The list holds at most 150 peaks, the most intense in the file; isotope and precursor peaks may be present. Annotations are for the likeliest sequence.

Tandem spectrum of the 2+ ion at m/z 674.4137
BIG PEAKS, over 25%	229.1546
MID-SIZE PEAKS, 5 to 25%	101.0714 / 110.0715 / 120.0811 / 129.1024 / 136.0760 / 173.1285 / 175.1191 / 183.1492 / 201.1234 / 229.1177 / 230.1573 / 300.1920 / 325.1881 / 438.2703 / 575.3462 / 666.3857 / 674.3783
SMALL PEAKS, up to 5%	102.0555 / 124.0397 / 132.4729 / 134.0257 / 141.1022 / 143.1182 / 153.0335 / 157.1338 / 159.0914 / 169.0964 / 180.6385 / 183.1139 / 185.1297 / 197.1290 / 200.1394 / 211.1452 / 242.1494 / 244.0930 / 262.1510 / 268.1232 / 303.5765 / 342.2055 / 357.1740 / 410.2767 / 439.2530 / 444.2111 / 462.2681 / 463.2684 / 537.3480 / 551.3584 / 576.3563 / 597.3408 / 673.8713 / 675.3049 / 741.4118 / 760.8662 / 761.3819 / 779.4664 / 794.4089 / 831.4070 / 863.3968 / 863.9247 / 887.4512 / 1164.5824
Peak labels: 201.1234: a2 | 211.1452: y2-H2O | 229.1177: b2 | 229.1546: y2 | 230.1573: y2 iso1 | 242.1494: int(GLA) | 300.1920: y3 | 325.1881: int(PIN) | 342.2055: b3 | 438.2703: int(LPIN) | 439.2530: b4 | 666.3857: b6 | 779.4664: b7
Best match: LDLPINIVGLAPL
Estimated probability: 0.99
Mods: none | Molecular formula: C64H110N14O17 | Theoretical neutral mass: 1346.8173 Da | Mass error: -3.3 ppm | Explained intensity: 42% | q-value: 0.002 | Organism: Bos taurus | Precursor neutral mass: 1346.813 Da | Order taken from the database: L1-D2, I5-N6, V8-L10, P12-L13

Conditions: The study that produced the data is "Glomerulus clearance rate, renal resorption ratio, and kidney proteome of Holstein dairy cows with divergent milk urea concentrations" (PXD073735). The sample comes from Bos taurus. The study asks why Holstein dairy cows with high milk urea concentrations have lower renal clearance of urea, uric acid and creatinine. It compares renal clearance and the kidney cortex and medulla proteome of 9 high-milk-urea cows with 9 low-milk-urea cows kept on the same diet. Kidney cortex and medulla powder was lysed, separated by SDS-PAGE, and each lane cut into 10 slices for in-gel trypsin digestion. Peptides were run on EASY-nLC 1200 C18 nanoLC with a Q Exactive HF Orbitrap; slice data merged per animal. Cleaved with trypsin. The measurements were made on Q Exactive HF.